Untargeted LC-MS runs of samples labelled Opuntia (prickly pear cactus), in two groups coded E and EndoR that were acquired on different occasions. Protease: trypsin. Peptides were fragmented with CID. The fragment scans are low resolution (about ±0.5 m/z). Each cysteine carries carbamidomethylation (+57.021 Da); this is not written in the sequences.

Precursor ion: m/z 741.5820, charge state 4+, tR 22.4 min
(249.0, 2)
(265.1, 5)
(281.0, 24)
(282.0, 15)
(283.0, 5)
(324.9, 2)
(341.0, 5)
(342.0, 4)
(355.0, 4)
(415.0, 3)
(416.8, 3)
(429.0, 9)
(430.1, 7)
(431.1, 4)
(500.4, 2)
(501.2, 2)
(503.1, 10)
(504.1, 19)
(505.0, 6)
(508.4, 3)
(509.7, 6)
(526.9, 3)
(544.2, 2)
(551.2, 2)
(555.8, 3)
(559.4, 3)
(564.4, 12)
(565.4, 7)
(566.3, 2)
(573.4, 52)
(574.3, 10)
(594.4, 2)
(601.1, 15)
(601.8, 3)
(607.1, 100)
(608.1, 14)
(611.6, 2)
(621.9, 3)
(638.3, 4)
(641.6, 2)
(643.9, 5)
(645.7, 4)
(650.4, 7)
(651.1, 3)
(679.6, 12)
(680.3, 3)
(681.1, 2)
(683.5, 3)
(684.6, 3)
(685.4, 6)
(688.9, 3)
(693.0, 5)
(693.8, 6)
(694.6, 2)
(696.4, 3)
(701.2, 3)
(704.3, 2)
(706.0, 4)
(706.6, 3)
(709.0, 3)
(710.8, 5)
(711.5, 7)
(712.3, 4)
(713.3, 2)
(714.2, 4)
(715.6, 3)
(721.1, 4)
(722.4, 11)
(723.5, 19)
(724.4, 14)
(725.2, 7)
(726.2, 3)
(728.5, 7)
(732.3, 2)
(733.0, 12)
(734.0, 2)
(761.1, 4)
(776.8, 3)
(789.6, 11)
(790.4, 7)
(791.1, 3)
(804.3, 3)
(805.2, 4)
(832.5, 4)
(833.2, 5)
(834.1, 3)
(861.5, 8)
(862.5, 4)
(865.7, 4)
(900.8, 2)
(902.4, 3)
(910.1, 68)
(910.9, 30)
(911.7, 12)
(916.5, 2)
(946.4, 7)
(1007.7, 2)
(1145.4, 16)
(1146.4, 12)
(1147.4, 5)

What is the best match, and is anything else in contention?
- KNEHEYDTQPGSGYGGRPQEYGSGHGR - 0.99

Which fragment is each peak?
y13^2: 679.6
y15^2: 789.6
y18^2: 910.1
y18^3: 607.1
b5: 638.3
b7: 916.5
b9: 1145.4
b9^2: 573.4
b13^2: 722.4
y18-H2O^3: 601.1
b9-H2O^2: 564.4
b9 13C: 1146.4